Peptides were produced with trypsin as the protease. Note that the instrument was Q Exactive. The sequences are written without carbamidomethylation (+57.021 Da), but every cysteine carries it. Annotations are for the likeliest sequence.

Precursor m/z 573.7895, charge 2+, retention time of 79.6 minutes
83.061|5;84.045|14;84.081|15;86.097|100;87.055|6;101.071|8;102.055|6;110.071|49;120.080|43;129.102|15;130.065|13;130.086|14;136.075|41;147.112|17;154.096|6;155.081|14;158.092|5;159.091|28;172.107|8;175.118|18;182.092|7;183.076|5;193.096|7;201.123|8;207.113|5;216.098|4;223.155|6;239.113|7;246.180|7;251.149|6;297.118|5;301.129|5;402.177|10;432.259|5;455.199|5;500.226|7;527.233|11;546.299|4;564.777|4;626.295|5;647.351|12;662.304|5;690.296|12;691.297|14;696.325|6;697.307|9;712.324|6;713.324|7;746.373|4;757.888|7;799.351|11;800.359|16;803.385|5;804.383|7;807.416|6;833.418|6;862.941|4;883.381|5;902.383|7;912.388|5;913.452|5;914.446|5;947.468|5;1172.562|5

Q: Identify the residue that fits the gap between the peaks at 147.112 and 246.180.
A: The gap equals 99.068 and corresponds to valine (V), which has a residue mass of 99.068.

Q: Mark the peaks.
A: {"147.112": "y1", "246.180": "y2", "432.259": "y3", "546.299": "y4", "647.351": "y5", "833.418": "y6", "947.468": "y7", "500.226": "b4", "129.102": "y1-H2O", "130.086": "y1-NH3", "182.092": "b2-H2O", "183.076": "b2-NH3", "297.118": "b3-NH3", "697.307": "b6-H2O", "883.381": "b7-H2O", "101.071": "a1", "172.107": "a2", "564.777": "parent-H2O++", "402.177": "internal NWT", "84.045": "immonium Q-NH3", "84.081": "immonium K-NH3", "87.055": "immonium N", "159.091": "immonium W"}

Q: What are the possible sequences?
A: QANWTNWVK, 0.99
Further peaks fit a co-eluting peptide: HGQGFYLLSSSEYAR (3+, m/z 572.28): y1 175.118, b5 527.233, b6 690.296, y6 712.324, y7 799.351, b7 803.385